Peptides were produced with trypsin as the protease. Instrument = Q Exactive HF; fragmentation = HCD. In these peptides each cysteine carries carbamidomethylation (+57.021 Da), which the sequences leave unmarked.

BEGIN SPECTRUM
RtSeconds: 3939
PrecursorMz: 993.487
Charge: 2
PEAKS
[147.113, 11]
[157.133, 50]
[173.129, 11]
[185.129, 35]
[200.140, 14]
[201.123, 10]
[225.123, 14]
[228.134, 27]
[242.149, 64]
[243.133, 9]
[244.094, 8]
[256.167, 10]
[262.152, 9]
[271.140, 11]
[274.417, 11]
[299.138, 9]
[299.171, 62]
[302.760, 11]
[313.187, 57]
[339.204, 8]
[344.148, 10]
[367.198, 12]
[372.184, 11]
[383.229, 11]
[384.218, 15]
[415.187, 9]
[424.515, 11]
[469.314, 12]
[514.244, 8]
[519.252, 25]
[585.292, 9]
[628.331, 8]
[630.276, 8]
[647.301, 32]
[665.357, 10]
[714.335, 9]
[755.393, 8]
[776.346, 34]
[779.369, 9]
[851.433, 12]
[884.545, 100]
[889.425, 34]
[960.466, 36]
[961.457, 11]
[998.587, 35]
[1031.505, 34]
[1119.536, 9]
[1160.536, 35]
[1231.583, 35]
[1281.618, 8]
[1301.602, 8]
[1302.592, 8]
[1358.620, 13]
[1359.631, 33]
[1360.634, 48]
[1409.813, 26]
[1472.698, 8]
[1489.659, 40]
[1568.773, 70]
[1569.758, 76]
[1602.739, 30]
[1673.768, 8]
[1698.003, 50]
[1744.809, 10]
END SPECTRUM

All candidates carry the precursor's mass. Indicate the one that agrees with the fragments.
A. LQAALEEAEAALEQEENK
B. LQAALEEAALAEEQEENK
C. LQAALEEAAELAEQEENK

A fits best. Count of matched b and y ions: 17 for A, 14 for B and 15 for C.

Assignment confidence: 0.99
Fragment matches:
y1: 147.113
b2-NH3: 225.123
b2: 242.149
int AAL: 256.167
int QAA: 271.140
b3: 313.187
b4-NH3: 367.198
y3-H2O: 372.184
b4: 384.218
y5-NH3: 630.276
y5: 647.301
b7: 755.393
y6: 776.346
y7: 889.425
y8: 960.466
y9: 1031.505
y10: 1160.536
y11: 1231.583
y12: 1360.634
y13: 1489.659
y14: 1602.739
y15: 1673.768
y16: 1744.809